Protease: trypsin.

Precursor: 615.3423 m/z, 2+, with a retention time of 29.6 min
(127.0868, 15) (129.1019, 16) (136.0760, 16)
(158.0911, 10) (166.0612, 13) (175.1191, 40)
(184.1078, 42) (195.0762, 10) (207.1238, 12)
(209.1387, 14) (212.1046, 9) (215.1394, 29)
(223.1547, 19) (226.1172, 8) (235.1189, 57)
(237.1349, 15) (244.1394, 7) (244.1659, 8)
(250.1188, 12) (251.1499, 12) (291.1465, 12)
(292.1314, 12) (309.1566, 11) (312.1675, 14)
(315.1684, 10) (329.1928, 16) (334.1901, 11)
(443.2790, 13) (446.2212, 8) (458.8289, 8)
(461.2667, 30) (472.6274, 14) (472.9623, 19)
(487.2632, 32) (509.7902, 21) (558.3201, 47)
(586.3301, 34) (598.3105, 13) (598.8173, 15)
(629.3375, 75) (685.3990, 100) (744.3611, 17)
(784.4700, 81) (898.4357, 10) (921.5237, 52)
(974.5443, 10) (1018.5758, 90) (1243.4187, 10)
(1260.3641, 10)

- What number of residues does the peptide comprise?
  12 residues long.

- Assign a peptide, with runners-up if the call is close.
  1. NPPHVVVGTPGR: 0.99

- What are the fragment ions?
  175.1191 y1; 329.1928 y3; 487.2632 y5; 586.3301 y6; 685.3990 y7; 784.4700 y8; 921.5237 y9; 461.2667 y9(2+); 1018.5758 y10; 509.7902 y10(2+); 558.3201 y11(2+); 212.1046 b2; 309.1566 b3; 446.2212 b4; 158.0911 y1-NH3; 312.1675 y3-NH3; 195.0762 b2-NH3; 291.1465 b3-H2O; 292.1314 b3-NH3; 184.1078 a2; 207.1238 int. PH-CO; 209.1387 int. HV-CO; 235.1189 int. PH; 237.1349 int. HV; 334.1901 int. PHV

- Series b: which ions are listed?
  b2, b3 and b4.